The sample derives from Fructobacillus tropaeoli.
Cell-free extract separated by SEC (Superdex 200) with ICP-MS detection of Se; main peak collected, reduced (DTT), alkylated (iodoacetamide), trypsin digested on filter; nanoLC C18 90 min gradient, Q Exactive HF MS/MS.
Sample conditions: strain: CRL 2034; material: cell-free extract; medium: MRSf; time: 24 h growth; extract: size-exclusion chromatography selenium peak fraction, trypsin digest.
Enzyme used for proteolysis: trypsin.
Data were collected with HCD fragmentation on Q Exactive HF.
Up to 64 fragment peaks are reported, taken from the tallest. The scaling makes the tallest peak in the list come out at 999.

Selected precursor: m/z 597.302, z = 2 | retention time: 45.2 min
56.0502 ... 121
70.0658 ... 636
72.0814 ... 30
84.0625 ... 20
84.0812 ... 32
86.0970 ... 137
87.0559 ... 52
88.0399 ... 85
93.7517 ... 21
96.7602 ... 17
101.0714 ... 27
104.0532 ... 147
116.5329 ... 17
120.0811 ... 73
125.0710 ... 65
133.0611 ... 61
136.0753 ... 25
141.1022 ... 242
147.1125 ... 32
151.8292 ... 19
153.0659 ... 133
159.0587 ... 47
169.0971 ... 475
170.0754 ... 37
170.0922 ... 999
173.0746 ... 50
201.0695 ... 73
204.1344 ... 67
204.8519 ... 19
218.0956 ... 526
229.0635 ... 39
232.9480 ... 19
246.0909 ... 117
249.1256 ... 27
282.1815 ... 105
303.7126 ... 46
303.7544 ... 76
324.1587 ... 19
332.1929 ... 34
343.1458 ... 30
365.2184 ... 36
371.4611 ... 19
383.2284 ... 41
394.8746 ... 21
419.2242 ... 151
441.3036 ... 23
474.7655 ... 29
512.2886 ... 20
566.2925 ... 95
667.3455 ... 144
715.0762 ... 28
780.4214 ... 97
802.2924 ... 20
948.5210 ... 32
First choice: NMPALTFSQGK
Chance of being right: 99%
Mods: none; Backbone bonds with an ion: 9 of 10; Source protein: Rhodanese-related sulfurtransferase (FTRO_0013790, A0A3F3H1D4); Position in protein: 71-81; Residues whose order the peaks leave open: N1-M2
What each peak is:
- Imm-P, 70.0658
- a2, 218.0956
- int PA, 169.0971
- int PA-CO, 141.1022
- y4, 419.2242
- Imm-M, 104.0532
- y6, 667.3455
- Imm-L/I, 86.0970
- b2, 246.0909
- int PAL, 282.1815
- y7, 780.4214
- y5, 566.2925
- Imm-F, 120.0811
- y2, 204.1344
- a1, 87.0559
- int PALT, 383.2284
- b2-NH3, 229.0635
- y3, 332.1929
- Imm-K-NH3, 84.0812
- y9, 948.5210
- y1, 147.1125
- b3, 343.1458
- y9++, 474.7655
- Imm-Q, 101.0714
- int TF, 249.1256